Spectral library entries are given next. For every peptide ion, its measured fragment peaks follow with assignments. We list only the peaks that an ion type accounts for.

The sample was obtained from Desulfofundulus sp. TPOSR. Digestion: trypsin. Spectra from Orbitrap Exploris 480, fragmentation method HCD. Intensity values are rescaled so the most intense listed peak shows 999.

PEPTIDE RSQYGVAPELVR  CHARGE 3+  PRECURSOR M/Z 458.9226
[102.055 35] <immonium E>
[136.076 164] <immonium Y>
[158.094 33] <y1-NH3>
[175.120 262] <y1>
[268.137 40] <b4 2+>
[296.648 107] <b5 2+>
[298.141 32] <int(APE)>
[307.188 554] <y5 2+>
[340.189 39] <int(PEL)>
[342.704 32] <y6 2+>
[372.200 176] <b3>
[387.273 136] <y3>
[453.249 31] <precursor-NH3 3+>
[516.317 238] <y4>
[535.261 64] <b4>
[564.291 32] <a5>
[592.287 646] <b5>
[613.370 999] <y5>
[663.359 246] <a6>
[684.409 244] <y6>
[691.355 489] <b6>
[762.395 188] <b7>
Match confidence: 99%

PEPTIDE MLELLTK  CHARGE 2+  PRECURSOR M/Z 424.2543
[104.053 997] <immonium M>
[129.103 230] <y1-H2O>
[147.114 206] <y1>
[215.140 153] <int(LT)>
[217.138 999] <a2>
[243.136 170] <int(LE)>
[245.133 217] <b2>
[248.162 441] <y2>
[356.220 126] <int(LEL)>
[474.333 283] <y4>
[603.373 843] <y5>
[716.460 868] <y6>
Match confidence: 98%

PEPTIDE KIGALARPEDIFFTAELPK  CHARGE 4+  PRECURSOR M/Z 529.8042
[120.081 999] <immonium F>
[129.103 419] <y1-H2O>
[147.114 68] <y1>
[226.158 58] <y2-H2O>
[242.187 62] <b2>
[244.167 248] <y2>
[357.254 41] <y3>
[370.245 37] <b4>
[486.298 70] <y4>
[517.791 50] <b10-NH3 2+>
[526.301 467] <b10 2+>
[557.331 153] <y5>
[582.842 357] <b11 2+>
[656.377 150] <b12 2+>
[656.880 177] <b12 2+ isotope>
[658.384 283] <y6>
[787.437 41] <y7-H2O>
[805.447 160] <y7>
[1051.594 51] <b10>
Match confidence: 99%